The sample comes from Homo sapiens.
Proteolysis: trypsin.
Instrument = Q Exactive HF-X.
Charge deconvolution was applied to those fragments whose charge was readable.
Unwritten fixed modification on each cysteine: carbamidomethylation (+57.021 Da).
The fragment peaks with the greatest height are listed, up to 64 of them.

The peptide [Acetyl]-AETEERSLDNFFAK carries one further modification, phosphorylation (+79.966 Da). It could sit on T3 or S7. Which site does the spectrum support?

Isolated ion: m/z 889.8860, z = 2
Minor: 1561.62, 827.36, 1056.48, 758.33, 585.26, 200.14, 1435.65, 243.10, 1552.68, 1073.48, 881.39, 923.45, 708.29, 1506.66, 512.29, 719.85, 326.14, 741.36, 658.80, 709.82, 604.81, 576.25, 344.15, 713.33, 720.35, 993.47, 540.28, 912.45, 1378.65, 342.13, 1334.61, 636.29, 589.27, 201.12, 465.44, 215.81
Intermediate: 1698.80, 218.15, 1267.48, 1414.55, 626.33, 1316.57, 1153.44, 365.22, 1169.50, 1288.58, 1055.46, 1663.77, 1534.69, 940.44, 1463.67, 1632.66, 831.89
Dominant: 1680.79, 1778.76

Position of the modification: S7. Written out: [Acetyl]-AETEERS[Phospho]LDNFFAK. b3 at 344.15, y9²⁺ at 589.27 and b6 at 758.33: consistent with S7, not with T3.

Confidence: 99%
Peak labels:
218.15	y2
365.22	y3
512.29	y4
626.33	y5
741.36	y6
589.27	y9²⁺
243.10	b2
344.15	b3
758.33	b6
1153.44	b9
1267.48	b10
1414.55	b11
1561.62	b12
1632.66	b13
200.14	y2-H2O
201.12	y2-NH3
923.45	y8-H3PO4
1288.58	y10-H2O
604.81	y10-H3PO4²⁺
719.85	y12-H3PO4²⁺
326.14	b3-H2O
827.36	b7-H3PO4
940.44	b8-H3PO4
1055.46	b9-H3PO4
1169.50	b10-H3PO4
585.26	b10-H3PO4²⁺
1316.57	b11-H3PO4
658.80	b11-H3PO4²⁺
1534.69	b13-H3PO4
1778.76	p